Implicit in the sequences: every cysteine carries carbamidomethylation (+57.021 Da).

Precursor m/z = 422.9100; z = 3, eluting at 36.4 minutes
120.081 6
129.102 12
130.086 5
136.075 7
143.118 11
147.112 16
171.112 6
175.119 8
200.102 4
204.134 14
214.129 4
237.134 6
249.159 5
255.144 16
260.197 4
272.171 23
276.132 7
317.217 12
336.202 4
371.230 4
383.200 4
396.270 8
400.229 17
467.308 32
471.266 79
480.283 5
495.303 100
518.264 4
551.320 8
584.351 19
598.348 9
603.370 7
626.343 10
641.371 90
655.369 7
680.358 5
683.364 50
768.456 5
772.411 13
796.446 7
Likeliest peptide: RGPLAMGLAQPR (confidence 99%)
PTMs: none | Source protein: DNA-binding protein REPIN1 (REPIN1, Q9BWE0) | Protein's organism: Homo sapiens | Residues whose order the peaks leave open: R1-G2, P3-A5
Fragment matches: b5+ (495.303), y6+ (641.371), y4+ (471.266), b7+ (683.364), a5+ (467.308), y2+ (272.171), y5+ (584.351), y3+ (400.229), y2-NH3+ (255.144), y7+ (772.411), internal GL-CO (143.118), b6+ (626.343), a6+ (598.348), y1+ (175.119), a7+ (655.369), b8+ (796.446), internal GL (171.112), a8+ (768.456), internal AQ (200.102), b2+ (214.129), y3-NH3+ (383.200)

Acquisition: Taxonomy: Homo sapiens. Fragmentation was done with HCD.